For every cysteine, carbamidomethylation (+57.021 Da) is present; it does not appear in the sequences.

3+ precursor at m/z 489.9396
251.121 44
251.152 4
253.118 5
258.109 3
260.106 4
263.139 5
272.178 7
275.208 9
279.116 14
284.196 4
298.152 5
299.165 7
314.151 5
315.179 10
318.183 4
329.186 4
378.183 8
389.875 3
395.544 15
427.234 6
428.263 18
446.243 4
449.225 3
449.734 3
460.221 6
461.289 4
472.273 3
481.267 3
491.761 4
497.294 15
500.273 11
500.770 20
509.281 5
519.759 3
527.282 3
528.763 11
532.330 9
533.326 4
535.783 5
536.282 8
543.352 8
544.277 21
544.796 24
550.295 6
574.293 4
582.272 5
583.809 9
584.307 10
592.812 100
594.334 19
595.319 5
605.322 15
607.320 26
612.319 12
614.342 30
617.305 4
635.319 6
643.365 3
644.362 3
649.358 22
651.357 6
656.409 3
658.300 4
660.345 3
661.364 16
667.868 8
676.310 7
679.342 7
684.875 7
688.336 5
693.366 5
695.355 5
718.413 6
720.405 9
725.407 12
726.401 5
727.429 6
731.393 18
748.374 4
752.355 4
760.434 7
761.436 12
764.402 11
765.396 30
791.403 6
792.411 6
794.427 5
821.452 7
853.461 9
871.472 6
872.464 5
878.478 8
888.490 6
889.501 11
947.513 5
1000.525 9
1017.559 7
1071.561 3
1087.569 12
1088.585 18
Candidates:
#1 VALPSFQLDGHRK	secure, 99%
Modified residues: none
Molecular formula: C66H106N20O18
Error: -1.7 ppm
Intensity explained: 33%
Measured neutral mass: 1466.797 Da
Residues whose order the peaks leave open: G10-R12
Peak annotations: y10^2 592.812 | y11^2 649.358 | y9^2 544.277 | y8^2 500.770 | b12^2 661.364 | y10^3 395.544 | y4 497.294 | y6 725.407 | y9 1087.569 | y5 612.319 | y10-17^2 584.307 | y8 1000.525 | y7 853.461 | y10-18^2 583.809 | y12^2 684.875 | y7^2 427.234 | PSFQ internal 460.221 | y5-17^2 298.152 | y9-17^2 535.783 | b3 284.196 | y8-18^2 491.761 | b11-18^2 574.293
Likely also present: MFVAQQVEAWKK, charge 3, m/z 488.93; its peaks: y2 275.208 | b2 279.116 | b3 378.183 | y3 461.289 | y6 760.434 | y7 888.490

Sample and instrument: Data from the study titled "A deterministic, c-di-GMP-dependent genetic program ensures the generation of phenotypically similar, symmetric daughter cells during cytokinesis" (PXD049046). Species sampled: Myxococcus xanthus. Proteolytic enzyme: trypsin. Instrument: Orbitrap Exploris 480, HCD.